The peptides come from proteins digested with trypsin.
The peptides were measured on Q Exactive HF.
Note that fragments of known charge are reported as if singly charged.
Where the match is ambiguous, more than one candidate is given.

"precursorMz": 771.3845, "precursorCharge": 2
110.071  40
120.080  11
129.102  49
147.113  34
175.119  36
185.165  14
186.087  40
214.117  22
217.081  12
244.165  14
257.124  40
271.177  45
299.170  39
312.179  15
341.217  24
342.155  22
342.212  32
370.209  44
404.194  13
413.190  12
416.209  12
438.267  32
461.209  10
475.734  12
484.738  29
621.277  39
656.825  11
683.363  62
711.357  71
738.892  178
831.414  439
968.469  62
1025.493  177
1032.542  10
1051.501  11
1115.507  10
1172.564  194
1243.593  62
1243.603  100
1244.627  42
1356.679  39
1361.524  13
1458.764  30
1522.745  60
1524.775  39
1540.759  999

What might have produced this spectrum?
GGAIAFGHPLGC[Carbamidomethyl]TGAR
Assignment confidence: high, 99%

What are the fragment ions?
| m/z | ion |
|---|---|
| 175.119 | y1 |
| 621.277 | y6 |
| 831.414 | y8 |
| 416.209 | y8^2 |
| 968.469 | y9 |
| 484.738 | y9^2 |
| 1025.493 | y10 |
| 1172.564 | y11 |
| 1243.603 | y12 |
| 1356.679 | y13 |
| 186.087 | b3 |
| 299.170 | b4 |
| 370.209 | b5 |
| 711.357 | b8 |
| 475.734 | y9-H2O^2 |
| 271.177 | a4 |
| 342.212 | a5 |
| 683.363 | a8 |
| 342.155 | int. FGH |
| 413.190 | int. AFGH |
| 110.071 | H immonium |
| 120.080 | F immonium |